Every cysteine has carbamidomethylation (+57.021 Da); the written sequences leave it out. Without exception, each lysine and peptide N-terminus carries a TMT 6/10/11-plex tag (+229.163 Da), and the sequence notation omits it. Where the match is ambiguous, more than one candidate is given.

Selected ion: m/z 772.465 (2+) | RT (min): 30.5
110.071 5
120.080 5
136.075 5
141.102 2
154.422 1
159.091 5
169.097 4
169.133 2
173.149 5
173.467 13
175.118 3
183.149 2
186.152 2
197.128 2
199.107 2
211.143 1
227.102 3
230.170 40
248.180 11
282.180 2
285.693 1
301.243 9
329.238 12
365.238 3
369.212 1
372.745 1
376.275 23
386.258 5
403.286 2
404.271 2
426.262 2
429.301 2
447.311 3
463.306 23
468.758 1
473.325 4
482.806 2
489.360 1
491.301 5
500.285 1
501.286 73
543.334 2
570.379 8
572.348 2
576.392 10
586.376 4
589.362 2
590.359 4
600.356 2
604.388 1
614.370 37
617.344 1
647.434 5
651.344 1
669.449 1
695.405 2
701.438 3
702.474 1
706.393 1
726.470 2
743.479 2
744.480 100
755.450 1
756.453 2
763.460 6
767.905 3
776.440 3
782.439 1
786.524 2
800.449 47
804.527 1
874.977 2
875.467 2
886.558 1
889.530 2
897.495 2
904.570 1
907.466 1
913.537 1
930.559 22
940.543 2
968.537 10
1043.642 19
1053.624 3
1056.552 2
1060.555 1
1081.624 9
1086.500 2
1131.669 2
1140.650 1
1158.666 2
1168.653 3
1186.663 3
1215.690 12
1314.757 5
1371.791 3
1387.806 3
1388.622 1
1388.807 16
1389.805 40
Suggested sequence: VGDLWPAISK, probability 99%
Mods: only the fixed ones | Monoisotopic mass: 1542.9176 Da | Explained intensity: 69% | Bonds covered: 9 of 9 | Taxon: Chaetomium thermophilum | Observed mass: 1542.915 Da | Residues the ladder does not order: none
Peak assignments:
376.275: y1+
463.306: y2+
576.392: y3+
647.434: y4+
744.480: y5+
372.745: y5++
930.559: y6+
1043.642: y7+
1158.666: y8+
1215.690: y9+
329.238: b1+
386.258: b2+
501.286: b3+
614.370: b4+
800.449: b5+
897.495: b6+
968.537: b7+
1081.624: b8+
1168.653: b9+
726.470: y5-H2O+
913.537: y6-NH3+
1140.650: y8-H2O+
782.439: b5-H2O+
301.243: a1+
586.376: a4+
940.543: a7+
1053.624: a8+
763.460: parent-H2O++
141.102: int(PA-CO)
169.097: int(PA)
282.180: int(PAI)
369.212: int(PAIS)
159.091: W immonium
230.170: whole tag

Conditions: The biological material was derived from Thermochaetoides thermophila. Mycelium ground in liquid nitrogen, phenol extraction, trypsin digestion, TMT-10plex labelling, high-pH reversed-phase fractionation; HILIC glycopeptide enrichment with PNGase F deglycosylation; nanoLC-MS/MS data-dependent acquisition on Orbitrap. Proteins were proteolysed with trypsin. Fragmentation by HCD; spectra measured on Q Exactive Plus.